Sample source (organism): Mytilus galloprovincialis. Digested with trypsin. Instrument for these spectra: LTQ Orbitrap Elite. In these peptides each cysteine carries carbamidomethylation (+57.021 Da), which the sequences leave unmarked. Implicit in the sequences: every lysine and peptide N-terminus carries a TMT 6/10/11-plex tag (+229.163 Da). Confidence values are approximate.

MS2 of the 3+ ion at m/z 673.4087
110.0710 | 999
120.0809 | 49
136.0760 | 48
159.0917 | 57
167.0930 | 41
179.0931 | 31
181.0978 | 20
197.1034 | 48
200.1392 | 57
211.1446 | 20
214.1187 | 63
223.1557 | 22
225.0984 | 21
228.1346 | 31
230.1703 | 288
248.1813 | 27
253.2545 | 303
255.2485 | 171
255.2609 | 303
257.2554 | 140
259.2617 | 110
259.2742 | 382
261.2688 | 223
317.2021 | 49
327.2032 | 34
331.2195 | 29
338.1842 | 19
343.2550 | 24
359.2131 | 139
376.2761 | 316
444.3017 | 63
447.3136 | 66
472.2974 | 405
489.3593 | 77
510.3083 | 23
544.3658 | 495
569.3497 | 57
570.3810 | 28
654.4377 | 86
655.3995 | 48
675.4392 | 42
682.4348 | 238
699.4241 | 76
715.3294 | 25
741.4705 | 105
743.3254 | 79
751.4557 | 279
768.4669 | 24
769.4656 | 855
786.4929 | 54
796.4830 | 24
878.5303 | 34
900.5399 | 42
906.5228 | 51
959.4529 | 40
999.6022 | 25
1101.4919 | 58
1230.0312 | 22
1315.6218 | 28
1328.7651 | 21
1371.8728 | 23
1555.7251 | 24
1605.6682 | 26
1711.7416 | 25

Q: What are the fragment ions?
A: [(110.07, "immonium H"), (197.10, "internal SH-CO"), (200.14, "internal NI-CO"), (211.14, "internal IP"), (214.12, "internal VN"), (225.10, "internal SH"), (228.13, "internal NI"), (230.17, "tag ion"), (327.20, "internal IVN"), (331.22, "a1"), (338.18, "internal LSH"), (359.21, "b1"), (376.28, "y1"), (444.30, "a2"), (447.31, "y2"), (472.30, "b2"), (510.31, "b7^2"), (544.37, "y3"), (569.35, "b3"), (654.44, "a4"), (655.40, "y4-H2O"), (682.43, "b4"), (741.47, "a5"), (751.46, "b5-H2O"), (769.47, "b5"), (786.49, "y5"), (878.53, "a6"), (900.54, "y6"), (906.52, "b6"), (999.60, "y7")]

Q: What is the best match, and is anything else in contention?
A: EIPLSHIVNIEPAK
Estimated confidence: 0.99
Alternative assignments: none

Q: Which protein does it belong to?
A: protein kinase C (MGAL_10B001496, A0A8B6GB29), residues 402 to 415.